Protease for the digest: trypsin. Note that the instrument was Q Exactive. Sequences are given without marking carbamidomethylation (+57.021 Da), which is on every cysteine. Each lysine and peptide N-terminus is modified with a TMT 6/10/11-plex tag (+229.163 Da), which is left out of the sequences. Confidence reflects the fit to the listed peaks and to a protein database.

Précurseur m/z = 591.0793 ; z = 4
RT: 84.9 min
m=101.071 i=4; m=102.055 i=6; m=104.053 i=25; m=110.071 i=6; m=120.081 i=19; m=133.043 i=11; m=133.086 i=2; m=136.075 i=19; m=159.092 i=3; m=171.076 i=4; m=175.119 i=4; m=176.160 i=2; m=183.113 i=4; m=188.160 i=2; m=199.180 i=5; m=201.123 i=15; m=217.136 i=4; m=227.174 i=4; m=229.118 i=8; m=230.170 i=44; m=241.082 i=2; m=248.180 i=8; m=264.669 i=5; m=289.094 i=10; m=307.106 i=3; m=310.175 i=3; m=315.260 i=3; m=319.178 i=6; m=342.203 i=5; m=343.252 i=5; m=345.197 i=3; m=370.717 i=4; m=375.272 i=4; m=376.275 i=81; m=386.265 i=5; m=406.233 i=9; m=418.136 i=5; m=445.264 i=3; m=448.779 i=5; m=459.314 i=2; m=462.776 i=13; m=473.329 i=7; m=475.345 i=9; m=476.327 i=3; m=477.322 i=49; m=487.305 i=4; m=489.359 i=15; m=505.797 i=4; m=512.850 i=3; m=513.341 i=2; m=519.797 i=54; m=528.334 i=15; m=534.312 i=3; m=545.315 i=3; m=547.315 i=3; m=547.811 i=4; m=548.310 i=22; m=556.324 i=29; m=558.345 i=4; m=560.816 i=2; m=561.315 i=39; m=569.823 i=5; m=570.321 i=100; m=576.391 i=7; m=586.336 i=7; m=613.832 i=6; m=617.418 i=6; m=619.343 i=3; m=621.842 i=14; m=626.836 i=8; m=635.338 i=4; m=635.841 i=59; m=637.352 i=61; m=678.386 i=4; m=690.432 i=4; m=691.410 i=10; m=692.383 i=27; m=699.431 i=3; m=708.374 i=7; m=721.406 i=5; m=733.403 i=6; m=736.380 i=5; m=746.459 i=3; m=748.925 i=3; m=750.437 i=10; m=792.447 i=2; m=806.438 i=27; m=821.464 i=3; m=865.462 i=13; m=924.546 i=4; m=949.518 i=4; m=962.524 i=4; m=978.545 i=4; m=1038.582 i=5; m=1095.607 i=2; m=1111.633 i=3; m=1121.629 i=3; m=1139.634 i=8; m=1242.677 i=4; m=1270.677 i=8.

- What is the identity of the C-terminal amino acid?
  Lysine [K].

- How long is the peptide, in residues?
  16 residues.

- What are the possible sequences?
  RPQEALNTMILDICTK
Estimated confidence: 99%

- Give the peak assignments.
  immonium Q: 101.071
immonium E: 102.055
immonium M: 104.053
immonium C(cam): 133.043
int IL-CO: 199.180
int LD-CO: 201.123
int IL: 227.174
int LD: 229.118
tag ion: 230.170
y3-H2O^2+: 310.175
y3^2+: 319.178
int ILD: 342.203
b4^2+: 370.717
y1: 376.275
b5^2+: 406.233
y2-H2O: 459.314
b6^2+: 462.776
y2: 477.322
b7^2+: 519.797
b8-H2O^2+: 561.315
b8^2+: 570.321
y3-H2O: 619.343
b9-H2O^2+: 626.836
b9^2+: 635.841
y3: 637.352
b10^2+: 692.383
y4-NH3: 733.403
b11^2+: 748.925
y4: 750.437
b12^2+: 806.438
y5: 865.462
b6: 924.546
y6: 978.545
b7: 1038.582
a8: 1111.633
b8-H2O: 1121.629
b8: 1139.634
a9: 1242.677
b9: 1270.677

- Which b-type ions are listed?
  b4, b5, b6, b7, b8, b9, b10, b11 and b12.

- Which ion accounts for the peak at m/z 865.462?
  m/z 865.462 is identified as y5, representing the last 5 residues (DICTK), charge 1+.